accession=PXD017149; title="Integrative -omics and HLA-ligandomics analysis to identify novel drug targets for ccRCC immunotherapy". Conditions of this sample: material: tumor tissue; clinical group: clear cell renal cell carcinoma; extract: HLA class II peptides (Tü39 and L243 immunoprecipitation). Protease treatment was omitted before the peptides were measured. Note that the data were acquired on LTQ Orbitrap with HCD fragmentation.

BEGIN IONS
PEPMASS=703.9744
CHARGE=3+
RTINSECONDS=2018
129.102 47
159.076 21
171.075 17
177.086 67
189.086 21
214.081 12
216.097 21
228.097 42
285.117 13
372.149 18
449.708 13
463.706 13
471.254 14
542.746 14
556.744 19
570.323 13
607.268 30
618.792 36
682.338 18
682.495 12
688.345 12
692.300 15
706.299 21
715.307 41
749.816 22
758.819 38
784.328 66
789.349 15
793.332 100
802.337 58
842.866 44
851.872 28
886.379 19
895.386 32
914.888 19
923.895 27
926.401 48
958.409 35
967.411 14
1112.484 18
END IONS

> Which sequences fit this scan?
GSSERGSAGHWTSESSVSGSTG
Confidence: secure, 99%

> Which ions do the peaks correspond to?
159.08,y_2-H2O
171.08,int TS-H2O
177.09,y_2
189.09,int TS
214.08,b_3-H2O
216.10,int GSA
463.71,b_10++
556.74,b_11++
607.27,b_12++
706.30,b_14-H2O++
715.31,b_14++
749.82,b_15-H2O++
758.82,b_15++
789.35,b_9
793.33,b_16-H2O++
802.34,b_16++
842.87,b_17-H2O++
851.87,b_17++
886.38,b_18-H2O++
895.39,b_18++
914.89,b_19-H2O++
923.90,b_19++
926.40,b_10
958.41,b_20-H2O++
967.41,b_20++
1112.48,b_11

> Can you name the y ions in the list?
y2.

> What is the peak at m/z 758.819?
The peak at m/z 758.819 is b_15++: the first 15 residues (GSSERGSAGHWTSES), charge 2+.

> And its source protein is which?
Fibrinogen alpha chain (FGA, P02671), residues 363 to 384.